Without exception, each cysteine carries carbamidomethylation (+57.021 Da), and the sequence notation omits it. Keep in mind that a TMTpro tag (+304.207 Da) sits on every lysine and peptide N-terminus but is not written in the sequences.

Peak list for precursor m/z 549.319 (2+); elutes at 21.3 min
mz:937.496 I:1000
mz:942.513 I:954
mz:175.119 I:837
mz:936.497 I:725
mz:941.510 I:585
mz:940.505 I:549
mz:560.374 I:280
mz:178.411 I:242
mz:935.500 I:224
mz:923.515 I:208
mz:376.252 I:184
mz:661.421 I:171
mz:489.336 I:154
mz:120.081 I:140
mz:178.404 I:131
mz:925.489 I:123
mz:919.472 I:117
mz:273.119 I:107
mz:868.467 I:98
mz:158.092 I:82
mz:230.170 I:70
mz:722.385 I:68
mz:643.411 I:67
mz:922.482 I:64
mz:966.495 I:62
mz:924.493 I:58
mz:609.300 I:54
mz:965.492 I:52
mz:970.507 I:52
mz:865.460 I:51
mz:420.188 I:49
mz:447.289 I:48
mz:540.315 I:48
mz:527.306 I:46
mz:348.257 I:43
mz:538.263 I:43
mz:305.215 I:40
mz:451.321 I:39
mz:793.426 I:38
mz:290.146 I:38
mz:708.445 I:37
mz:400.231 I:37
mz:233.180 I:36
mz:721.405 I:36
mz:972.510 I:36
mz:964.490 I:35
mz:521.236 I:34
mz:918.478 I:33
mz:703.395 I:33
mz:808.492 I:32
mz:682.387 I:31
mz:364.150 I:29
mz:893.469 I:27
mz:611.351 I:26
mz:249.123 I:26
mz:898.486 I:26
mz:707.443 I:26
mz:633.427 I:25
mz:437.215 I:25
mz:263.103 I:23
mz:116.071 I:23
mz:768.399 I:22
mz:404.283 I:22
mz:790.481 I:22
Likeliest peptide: ALATFDR (prob. 0.99)
Mods: only the fixed ones | Calculated mass: 1096.6201 Da | Explained intensity: 32% | Cleavages seen: 6 of 6 | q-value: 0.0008 | Protein match: COP9 signalosome complex subunit 1 (GPS1, Q13098) | Residues: 297-303 | Taxon: Homo sapiens | Precursor neutral mass: 1096.623 Da
Peak identities: {"175.119": "y1", "560.374": "b3", "923.515": "b6", "376.252": "b1", "661.421": "b4", "489.336": "b2", "120.081": "imm(F)", "273.119": "y2-17", "158.092": "y1-17", "722.385": "y6", "643.411": "b4-18", "609.300": "y5", "420.188": "y3-17", "540.315": "p-18^2+", "348.257": "a1", "538.263": "y4", "305.215": "cleaved tag", "290.146": "y2", "521.236": "y4-17", "808.492": "b5", "364.150": "internal TFD", "633.427": "a4", "437.215": "y3", "790.481": "b5-18"}

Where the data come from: This sample is of Homo sapiens origin. Conditions of this sample: strain: HCT116; material: cell lysate; extract: soluble fraction after 48-58 °C heat gradient; multiplexed treatments: water control, O-acetyl-ADP-ribose, ADP-ribose, nicotinamide, NAD, AMP (1 mM each). The peptides result from digestion with trypsin. Spectra from Orbitrap Fusion Lumos, fragmentation method HCD.